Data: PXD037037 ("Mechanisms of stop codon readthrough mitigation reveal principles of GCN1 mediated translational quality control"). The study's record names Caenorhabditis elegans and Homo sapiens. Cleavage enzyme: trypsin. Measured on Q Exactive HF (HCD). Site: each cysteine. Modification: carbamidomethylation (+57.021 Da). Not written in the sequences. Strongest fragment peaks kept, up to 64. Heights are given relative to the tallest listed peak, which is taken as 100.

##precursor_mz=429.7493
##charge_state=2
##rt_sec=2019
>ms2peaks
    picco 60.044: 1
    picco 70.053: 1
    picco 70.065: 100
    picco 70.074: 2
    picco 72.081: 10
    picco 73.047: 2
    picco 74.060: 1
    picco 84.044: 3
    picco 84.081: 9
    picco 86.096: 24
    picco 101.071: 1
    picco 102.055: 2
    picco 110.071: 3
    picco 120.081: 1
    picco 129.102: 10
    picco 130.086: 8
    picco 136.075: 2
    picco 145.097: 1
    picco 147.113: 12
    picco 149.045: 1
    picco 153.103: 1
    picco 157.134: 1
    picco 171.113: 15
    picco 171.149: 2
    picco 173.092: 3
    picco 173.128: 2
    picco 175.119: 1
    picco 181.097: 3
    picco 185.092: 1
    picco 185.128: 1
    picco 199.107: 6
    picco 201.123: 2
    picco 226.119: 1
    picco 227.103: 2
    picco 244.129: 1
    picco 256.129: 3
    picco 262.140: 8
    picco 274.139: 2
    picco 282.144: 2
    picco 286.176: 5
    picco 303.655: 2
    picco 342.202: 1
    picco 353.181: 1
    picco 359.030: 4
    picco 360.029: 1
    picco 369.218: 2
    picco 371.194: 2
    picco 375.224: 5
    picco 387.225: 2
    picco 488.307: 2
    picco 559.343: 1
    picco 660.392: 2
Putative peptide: PTTALLDK
Confidence: very high, 99%
Mods: none | Elemental formula: C38H67N9O13 | Monoisotopic mass: 857.4858 Da | Mass error: -2.1 ppm | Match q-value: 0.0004 | From protein: Interleukin enhancer-binding factor 3 (ILF3, Q12906) | Protein positions: 120-127 | Species: Homo sapiens | Residues the ladder does not order: P1-T2
Fragment annotation: {"70.065": "imm(P)", "86.096": "imm(L/I)", "171.113": "a2", "147.113": "y1", "129.102": "y1-H2O", "84.081": "imm(K-NH3)", "130.086": "y1-NH3", "262.140": "y2", "199.107": "b2", "286.176": "int(TAL)", "375.224": "y3", "181.097": "b2-H2O", "173.092": "int(TA)", "256.129": "int(TTA-H2O)", "387.225": "int(TTAL)", "274.139": "int(TTA)", "371.194": "b4", "488.307": "y4", "660.392": "y6", "282.144": "b3-H2O", "74.060": "imm(T)", "185.128": "int(AL)", "353.181": "b4-H2O", "559.343": "y5", "244.129": "y2-H2O", "342.202": "int(LLD)", "145.097": "int(TA-CO)", "157.134": "int(AL-CO)"}